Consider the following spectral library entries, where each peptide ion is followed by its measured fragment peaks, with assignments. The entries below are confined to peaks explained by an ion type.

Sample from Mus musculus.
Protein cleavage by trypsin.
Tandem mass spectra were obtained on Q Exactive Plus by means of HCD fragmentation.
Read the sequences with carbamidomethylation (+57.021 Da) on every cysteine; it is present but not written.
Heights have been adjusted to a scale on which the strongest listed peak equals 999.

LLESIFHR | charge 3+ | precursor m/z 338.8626
84.0448 <34> immonium E-H2O;
86.0968 <999> immonium L/I;
102.0551 <45> immonium E;
110.0714 <58> immonium H;
112.0871 <14> immonium R-NH3;
120.0808 <128> immonium F;
156.5923 <12> y2(2+);
158.0923 <12> y1-NH3;
175.1187 <140> y1;
189.0868 <19> ES-CO internal;
199.0709 <24> ES-H2O internal;
199.1801 <129> a2;
215.1386 <118> LE-CO internal;
217.0816 <15> ES internal;
227.1750 <33> b2;
230.1265 <30> y3(2+);
243.1328 <44> LE internal;
285.1343 <20> FH internal;
286.6669 <18> y4(2+);
295.1502 <23> y2-NH3;
312.1795 <108> y2;
330.1825 <13> y5(2+);
385.6997 <66> y6-H2O(2+);
442.2210 <15> y3-NH3;
459.2451 <211> y3;
572.3287 <56> y4;
642.3398 <16> y5-NH3;
659.3605 <170> y5;
770.3907 <13> y6-H2O;
788.4038 <52> y6
Match confidence: 0.99

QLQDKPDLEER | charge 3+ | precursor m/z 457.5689
101.0711 <361> a1;
102.0551 <331> immonium E;
158.0916 <162> y1-NH3;
175.1187 <999> y1;
304.1613 <290> y2;
379.6867 <242> y6(2+);
433.2037 <186> y3;
451.5635 <387> precursor-H2O(3+);
546.2886 <346> y4;
556.2704 <190> y9-H2O(2+);
556.7647 <395> y9-NH3(2+);
565.2713 <867> y9(2+);
661.3145 <292> y5;
758.3654 <789> y6
Match confidence: 0.99

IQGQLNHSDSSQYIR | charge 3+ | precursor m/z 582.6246
136.0753 <733> immonium Y;
175.1188 <878> y1;
242.1499 <486> b2;
288.2022 <261> y2;
299.1716 <679> b3;
546.7568 <371> y9(2+);
744.3471 <416> y13-NH3(2+);
752.8622 <929> y13(2+);
808.3797 <770> y14-NH3(2+);
868.4174 <461> y7;
955.4469 <999> y8;
1092.5157 <507> y9;
1206.5542 <320> y10
Match confidence: 0.99

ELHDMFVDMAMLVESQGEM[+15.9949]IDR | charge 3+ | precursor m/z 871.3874
185.1644 <122> LV-CO internal;
201.1225 <128> VE-CO internal;
213.1591 <108> LV internal;
229.1166 <133> VE internal;
290.1441 <200> y2;
403.2295 <136> y3;
486.2682 <112> y4-CH4SO;
494.2124 <143> b8(2+);
550.2642 <149> y4;
559.7341 <204> b9(2+);
595.2501 <289> b10(2+);
626.2599 <101> b5;
660.7717 <102> b11(2+);
672.3282 <330> y6-CH4SO;
703.3315 <136> y12-H2O(2+);
736.3268 <517> y6;
854.3929 <83> b7-H2O;
864.3804 <173> y7;
887.4217 <503> y8-CH4SO;
951.4177 <532> y8;
969.4081 <149> b8-H2O;
987.4202 <636> b8;
1016.4630 <497> y9-CH4SO;
1062.4503 <102> y9-H2O;
1080.4584 <572> y9;
1100.4614 <83> b9-H2O;
1115.5308 <330> y10-CH4SO;
1118.4547 <258> b9;
1161.5193 <78> y10-H2O;
1171.4932 <93> b10-H2O;
1179.5254 <326> y10;
1189.4985 <999> b10;
1292.6046 <163> y11;
1320.5366 <363> b11;
1433.6248 <123> b12
Match confidence: 0.99